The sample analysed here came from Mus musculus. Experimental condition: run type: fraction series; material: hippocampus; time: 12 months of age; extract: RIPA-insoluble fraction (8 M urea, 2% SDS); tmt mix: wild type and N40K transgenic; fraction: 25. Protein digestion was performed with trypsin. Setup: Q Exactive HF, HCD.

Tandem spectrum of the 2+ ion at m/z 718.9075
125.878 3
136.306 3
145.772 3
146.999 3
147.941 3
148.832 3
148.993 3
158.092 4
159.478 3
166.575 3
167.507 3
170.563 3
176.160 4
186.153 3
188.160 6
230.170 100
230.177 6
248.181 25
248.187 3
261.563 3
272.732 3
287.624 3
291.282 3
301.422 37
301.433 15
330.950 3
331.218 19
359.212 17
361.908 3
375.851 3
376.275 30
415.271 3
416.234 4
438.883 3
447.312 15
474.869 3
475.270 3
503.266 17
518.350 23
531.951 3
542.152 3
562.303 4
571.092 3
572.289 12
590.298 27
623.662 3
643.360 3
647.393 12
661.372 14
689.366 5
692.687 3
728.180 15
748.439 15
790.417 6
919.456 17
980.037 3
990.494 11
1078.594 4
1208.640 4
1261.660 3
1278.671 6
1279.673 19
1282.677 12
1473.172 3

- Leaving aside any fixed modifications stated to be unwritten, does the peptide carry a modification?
  Yes, it has a TMT 6/10/11-plex tag on the N-terminus and a TMT 6/10/11-plex tag on K10.

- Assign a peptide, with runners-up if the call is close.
  [TMT6plex]-EGSSVTEAAK[TMT6plex]
How sure: 0.99
Next best: none in contention

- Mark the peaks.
  230.170 = whole tag, 331.218 = a1, 359.212 = b1, 376.275 = y1, 416.234 = b2, 447.312 = y2, 475.270 = a3, 503.266 = b3, 518.350 = y3, 562.303 = a4, 572.289 = b4-H2O, 590.298 = b4, 647.393 = y4, 661.372 = a5, 689.366 = b5, 748.439 = y5, 790.417 = b6, 919.456 = b7, 990.494 = b8, 1078.594 = y9

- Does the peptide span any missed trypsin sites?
  No site was missed.

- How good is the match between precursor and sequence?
  Theoretical m/z = 718.9035, thus error = +5.6 ppm.

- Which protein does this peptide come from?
  Band 4.1-like protein 3 (Epb41l3, Q9WV92), residues 737 to 746.